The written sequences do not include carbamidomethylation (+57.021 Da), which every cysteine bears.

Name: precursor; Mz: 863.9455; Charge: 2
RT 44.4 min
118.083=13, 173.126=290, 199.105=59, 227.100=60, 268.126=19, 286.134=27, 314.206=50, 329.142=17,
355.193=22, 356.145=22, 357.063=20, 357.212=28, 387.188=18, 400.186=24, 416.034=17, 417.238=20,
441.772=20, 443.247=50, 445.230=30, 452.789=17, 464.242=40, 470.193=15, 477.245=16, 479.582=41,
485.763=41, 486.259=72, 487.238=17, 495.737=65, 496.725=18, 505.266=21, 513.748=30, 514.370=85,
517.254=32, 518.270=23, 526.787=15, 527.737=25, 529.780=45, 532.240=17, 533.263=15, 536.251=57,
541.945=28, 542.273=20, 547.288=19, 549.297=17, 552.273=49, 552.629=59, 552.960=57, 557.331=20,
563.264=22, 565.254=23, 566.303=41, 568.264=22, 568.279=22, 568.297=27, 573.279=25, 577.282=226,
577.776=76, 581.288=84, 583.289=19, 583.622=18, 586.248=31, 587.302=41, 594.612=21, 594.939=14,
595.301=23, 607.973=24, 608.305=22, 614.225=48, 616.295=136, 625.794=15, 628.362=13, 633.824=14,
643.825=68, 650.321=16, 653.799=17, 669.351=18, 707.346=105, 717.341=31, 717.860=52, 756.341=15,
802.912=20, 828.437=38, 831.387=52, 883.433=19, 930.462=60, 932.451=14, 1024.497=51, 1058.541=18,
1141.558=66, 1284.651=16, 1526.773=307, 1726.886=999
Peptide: SLLEPEKVNTPENEK
Probability correct: 99%
Modified residues: none | Chemical formula: C74H123N19O28 | Precursor error: -1.2 ppm | Explained intensity: 48% | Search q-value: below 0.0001 | Protein match: Twin-arginine translocase subunit TatA (CPM_1692, A0A1N5W9T4) | Organism: Cuniculiplasma divulgatum | Measured neutral mass: 1725.876 Da
Assigned peaks: 173.13 a2, 314.21 b3, 356.15 int(EPE), 357.21 int(EKV), 443.25 b4, 529.78 y9++, 547.29 b10-H2O++, 616.30 y5, 633.82 y11-H2O++, 669.35 b6, 707.35 y12++, 717.34 y6, 717.86 b13-NH3++, 831.39 y7, 930.46 y8, 1058.54 y9, 1284.65 y11, 1526.77 y13, 1726.89 precursor

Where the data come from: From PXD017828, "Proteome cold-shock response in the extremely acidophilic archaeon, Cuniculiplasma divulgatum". The sample material stems from Cuniculiplasma divulgatum. Cells bead-beaten in ammonium bicarbonate with protease inhibitors; RapiGest denaturation, DTT/iodoacetamide, overnight trypsin digestion; glycophosphorylase B standard spiked; nanoACQUITY UPLC with SYNAPT G2-Si label-free quantification. Recorded for this sample: strain: S5 (JCM 30642T); material: cells; medium: modified DSMZ medium 88. Cleaved with trypsin.